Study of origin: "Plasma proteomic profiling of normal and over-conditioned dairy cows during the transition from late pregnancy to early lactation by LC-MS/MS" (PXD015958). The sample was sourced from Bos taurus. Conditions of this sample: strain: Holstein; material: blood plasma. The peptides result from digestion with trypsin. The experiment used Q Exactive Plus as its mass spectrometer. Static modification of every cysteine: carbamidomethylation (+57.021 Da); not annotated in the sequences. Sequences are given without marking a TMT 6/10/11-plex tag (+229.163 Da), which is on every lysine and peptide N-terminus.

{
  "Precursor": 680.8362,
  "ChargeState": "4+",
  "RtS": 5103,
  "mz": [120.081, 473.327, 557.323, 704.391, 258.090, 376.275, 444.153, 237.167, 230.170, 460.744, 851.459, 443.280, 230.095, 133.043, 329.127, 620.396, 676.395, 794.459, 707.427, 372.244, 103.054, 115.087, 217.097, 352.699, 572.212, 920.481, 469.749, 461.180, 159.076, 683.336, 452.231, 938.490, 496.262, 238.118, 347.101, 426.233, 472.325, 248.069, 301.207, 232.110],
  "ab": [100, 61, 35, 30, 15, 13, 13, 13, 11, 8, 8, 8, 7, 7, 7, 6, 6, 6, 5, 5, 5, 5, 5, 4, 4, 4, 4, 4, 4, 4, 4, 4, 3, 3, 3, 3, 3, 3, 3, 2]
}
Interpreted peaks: 376.28 y1, 473.33 y2, 237.17 y2++, 620.40 y3, 707.43 y4, 794.46 y5, 683.34 y10++, 301.21 b1, 372.24 b2, 443.28 b3, 557.32 b4, 704.39 b5, 851.46 b6, 938.49 b7, 920.48 b7-H2O, 676.40 a5, 159.08 SA internal, 230.10 PC-CO internal, 248.07 SC internal, 258.09 PC internal, 329.13 PCA internal, 347.10 CAD internal, 444.15 PCAD internal, 572.21 PCADQ internal, 120.08 F immonium, 133.04 C(cam) immonium, 230.17 cleaved tag
Rank 1: AAANFFSASCVPCADQSSFPK, 0.99
Mods: only the fixed ones; Formula: C114[13C]8H184N28[15N]2O36S2; Calculated mass: 2719.3140 Da; Error: +0.6 ppm; Protein match: Serotransferrin (TF, Q29443); Measured neutral mass: 2719.316 Da; Residues whose order the peaks leave open: A8-V11, P12-Q16